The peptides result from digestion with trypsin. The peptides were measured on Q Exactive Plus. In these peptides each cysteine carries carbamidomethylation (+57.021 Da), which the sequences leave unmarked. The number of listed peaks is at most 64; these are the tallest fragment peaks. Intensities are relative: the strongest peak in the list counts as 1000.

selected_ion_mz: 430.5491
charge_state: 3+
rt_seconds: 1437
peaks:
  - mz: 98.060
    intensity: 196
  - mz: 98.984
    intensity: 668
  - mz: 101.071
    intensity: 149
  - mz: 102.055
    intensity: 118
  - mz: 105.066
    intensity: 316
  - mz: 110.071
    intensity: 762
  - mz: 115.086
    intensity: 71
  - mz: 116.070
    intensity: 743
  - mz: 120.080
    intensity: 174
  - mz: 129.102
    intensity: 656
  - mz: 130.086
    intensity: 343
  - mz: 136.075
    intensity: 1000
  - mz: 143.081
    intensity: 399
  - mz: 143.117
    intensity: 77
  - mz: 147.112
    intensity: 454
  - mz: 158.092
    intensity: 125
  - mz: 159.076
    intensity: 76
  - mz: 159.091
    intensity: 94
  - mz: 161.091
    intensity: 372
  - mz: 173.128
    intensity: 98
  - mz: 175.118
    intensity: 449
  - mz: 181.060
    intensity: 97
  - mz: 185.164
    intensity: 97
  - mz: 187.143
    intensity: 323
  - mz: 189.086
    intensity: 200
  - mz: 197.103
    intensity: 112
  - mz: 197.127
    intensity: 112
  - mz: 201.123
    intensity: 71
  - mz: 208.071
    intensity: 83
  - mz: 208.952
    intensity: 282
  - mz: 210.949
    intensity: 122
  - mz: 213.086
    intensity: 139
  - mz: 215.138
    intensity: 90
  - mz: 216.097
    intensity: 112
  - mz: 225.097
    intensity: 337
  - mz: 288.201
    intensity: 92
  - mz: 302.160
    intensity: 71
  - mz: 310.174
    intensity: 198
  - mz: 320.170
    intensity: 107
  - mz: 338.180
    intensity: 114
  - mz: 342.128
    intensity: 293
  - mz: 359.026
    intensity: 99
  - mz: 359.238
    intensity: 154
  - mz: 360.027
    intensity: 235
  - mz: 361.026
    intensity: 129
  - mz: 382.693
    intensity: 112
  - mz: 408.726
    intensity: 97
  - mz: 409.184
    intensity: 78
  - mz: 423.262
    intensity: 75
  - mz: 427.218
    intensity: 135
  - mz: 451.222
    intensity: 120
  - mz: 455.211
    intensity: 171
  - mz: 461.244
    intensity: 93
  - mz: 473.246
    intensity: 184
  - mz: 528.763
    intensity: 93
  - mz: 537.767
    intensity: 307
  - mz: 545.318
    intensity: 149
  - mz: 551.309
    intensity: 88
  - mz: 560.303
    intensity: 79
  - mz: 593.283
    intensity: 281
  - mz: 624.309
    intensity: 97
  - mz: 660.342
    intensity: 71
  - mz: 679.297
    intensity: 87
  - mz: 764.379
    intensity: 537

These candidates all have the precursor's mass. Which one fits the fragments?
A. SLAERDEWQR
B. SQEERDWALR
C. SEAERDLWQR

B, i.e. SQEERDWALR. Matched b and y ion counts: 2 for A, 9 for B and 1 for C.

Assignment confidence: probable, 90%
Annotation: 175.118 (y1), 288.201 (y2), 359.238 (y3), 545.318 (y4), 660.342 (y5), 408.726 (y6++), 473.246 (y7++), 537.767 (y8++), 216.097 (b2), 158.092 (y1-NH3), 528.763 (y8-H2O++), 593.283 (y9-NH3++), 101.071 (Q immonium), 102.055 (E immonium), 159.091 (W immonium)